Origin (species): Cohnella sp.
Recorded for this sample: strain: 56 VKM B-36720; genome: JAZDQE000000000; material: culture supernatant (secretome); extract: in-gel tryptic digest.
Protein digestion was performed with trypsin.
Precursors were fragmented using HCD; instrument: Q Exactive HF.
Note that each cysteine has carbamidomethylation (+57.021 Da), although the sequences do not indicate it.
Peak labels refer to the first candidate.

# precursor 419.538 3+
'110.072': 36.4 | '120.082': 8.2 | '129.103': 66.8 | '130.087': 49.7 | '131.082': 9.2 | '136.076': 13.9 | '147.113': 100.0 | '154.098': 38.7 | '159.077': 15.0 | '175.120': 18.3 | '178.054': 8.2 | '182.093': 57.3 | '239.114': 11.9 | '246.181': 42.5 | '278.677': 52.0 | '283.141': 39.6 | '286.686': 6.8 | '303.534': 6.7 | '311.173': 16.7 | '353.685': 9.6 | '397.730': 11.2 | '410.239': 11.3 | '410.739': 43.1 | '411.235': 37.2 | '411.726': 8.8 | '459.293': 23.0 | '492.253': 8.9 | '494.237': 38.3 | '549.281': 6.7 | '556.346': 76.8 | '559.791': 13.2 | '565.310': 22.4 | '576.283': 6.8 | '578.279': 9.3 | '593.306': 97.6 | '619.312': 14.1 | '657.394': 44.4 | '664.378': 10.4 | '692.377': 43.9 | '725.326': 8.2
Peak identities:
- y1, 147.113
- y2, 246.181
- y5, 619.312
- y9^2+, 492.253
- y11^2+, 578.279
- b2, 159.077
- y1-H2O, 129.103
- y1-NH3, 130.087
- y6-CH4SO, 692.377
- a2, 131.082
- imm(H), 110.072
Call: TGDGLGHPEM[Oxidation]VK
Match confidence: high, 99%
Modifications: oxidation on M10 | Formula: C52H85N15O19S | Monoisotopic mass: 1255.5867 Da | Matched intensity: 35% | Protein match: Putative NAD(P)H nitroreductase (KB449_34785, A0ABT6TTH9) | Observed mass: 1255.592 Da | Stretches of unproven order: G4-H7, P8-M10